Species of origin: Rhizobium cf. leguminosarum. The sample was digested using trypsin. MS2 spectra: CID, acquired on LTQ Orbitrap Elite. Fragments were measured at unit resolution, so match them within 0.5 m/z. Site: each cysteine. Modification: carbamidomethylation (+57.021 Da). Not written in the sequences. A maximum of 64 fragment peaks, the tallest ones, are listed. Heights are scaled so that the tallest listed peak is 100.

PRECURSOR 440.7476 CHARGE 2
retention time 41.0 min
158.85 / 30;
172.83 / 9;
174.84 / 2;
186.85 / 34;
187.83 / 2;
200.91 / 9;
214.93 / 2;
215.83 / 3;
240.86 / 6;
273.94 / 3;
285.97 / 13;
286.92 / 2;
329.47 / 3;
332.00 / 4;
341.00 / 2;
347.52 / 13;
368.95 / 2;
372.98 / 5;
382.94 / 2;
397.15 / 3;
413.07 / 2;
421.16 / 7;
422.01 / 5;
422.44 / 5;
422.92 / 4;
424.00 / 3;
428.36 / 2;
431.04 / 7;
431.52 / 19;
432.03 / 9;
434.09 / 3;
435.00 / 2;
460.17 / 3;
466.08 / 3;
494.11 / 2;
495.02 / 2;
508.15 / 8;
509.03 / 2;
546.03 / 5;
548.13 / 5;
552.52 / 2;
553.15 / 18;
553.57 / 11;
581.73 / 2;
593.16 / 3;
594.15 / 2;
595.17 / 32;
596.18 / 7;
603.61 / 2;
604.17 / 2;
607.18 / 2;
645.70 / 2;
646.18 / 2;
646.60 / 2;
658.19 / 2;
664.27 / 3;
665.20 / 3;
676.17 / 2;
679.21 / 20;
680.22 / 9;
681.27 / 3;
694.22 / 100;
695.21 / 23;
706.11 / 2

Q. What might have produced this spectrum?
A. SVVSSFVR
Certainty: 0.99
Other contenders: none found

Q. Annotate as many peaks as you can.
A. 158.85 a2 | 186.85 b2 | 273.94 y2 | 285.97 b3 | 347.52 y6(2+) | 372.98 b4 | 421.16 y3 | 431.52 prec-H2O(2+) | 460.17 b5 | 508.15 y4 | 509.03 y4 13C | 595.17 y5 | 596.18 y5 13C | 694.22 y6 | 695.21 y6 13C | 706.11 b7

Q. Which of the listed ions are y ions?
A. y2, y3, y4, y5 and y6.

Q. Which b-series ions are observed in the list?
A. b2, b3, b4, b5 and b7.

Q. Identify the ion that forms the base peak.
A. m/z 694.22 is due to y6, that is, the last 6 residues (VSSFVR), charge 1+.